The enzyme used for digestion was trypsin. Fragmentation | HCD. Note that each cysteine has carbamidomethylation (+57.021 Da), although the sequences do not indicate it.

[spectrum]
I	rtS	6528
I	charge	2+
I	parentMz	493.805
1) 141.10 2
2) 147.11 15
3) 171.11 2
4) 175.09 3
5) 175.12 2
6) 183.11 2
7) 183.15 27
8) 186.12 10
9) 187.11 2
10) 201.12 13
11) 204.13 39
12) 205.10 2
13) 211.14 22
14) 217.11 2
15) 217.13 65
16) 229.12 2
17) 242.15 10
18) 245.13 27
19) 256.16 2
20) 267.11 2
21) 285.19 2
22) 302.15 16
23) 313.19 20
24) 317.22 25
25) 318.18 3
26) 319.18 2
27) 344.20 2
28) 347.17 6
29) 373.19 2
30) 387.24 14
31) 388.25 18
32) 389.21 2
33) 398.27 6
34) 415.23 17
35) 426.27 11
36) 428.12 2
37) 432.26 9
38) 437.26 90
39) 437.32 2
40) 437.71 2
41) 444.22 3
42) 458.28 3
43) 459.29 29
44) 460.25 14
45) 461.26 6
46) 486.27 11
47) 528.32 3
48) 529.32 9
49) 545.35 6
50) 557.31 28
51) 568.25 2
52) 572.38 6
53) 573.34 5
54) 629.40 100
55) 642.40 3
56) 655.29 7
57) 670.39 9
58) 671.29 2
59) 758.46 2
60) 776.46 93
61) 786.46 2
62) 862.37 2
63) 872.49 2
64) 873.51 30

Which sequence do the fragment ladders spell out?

The neutral mass is 985.595 Da for the 2+ precursor at m/z 493.805.

y-ion ladder, read starting at the C-terminus, from H2O plus a proton (19.018):
y1 147.11: +128.09 = K
y2 204.13: +57.02 = G
y3 317.22: +113.09 = L/I
y4 388.25: +71.03 = A
y5 459.29: +71.04 = A
y6 572.38: +113.09 = L/I
y7 629.40: +57.02 = G
y8 776.46: +147.06 = F
y9 873.51: +97.05 = P
Gap from the last y ion to MH+: 113.09 = L/I

Start at 1.007 (a proton) and follow the b series from the N-terminus:
b2 211.14: +210.13 = a gap (could be L/I + P, in either order)
b4 415.23: +204.09 = a gap (could be F + G, in either order)
b5 528.32: +113.09 = L/I
b7 670.39: +142.07 = maybe A + A
Difference between MH+ less water and the last b ion: 298.20 = a gap (residues unknown)

The peptide in the match is IPFGIAAIGK, at 985.596 Da by calculation. Telling L from I takes more than these masses.

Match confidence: 99%
Fragment assignments: y1+ = 147.11; y2+ = 204.13; y3+ = 317.22; y4+ = 388.25; y5+ = 459.29; y6+ = 572.38; y7+ = 629.40; y8+ = 776.46; y9+ = 873.51; y9++ = 437.26; b2+ = 211.14; b4+ = 415.23; b5+ = 528.32; b7+ = 670.39; y2-H2O+ = 186.12; y2-NH3+ = 187.11; a2+ = 183.15; a4+ = 387.24; internal-GI = 171.11; internal-FG = 205.10; internal-PF-CO = 217.13; internal-GIA = 242.15; internal-PF = 245.13; internal-IAA = 256.16; internal-PFG = 302.15; internal-GIAA = 313.19; internal-FGI = 318.18; internal-PFGIA = 486.27; internal-PFGIAA = 557.31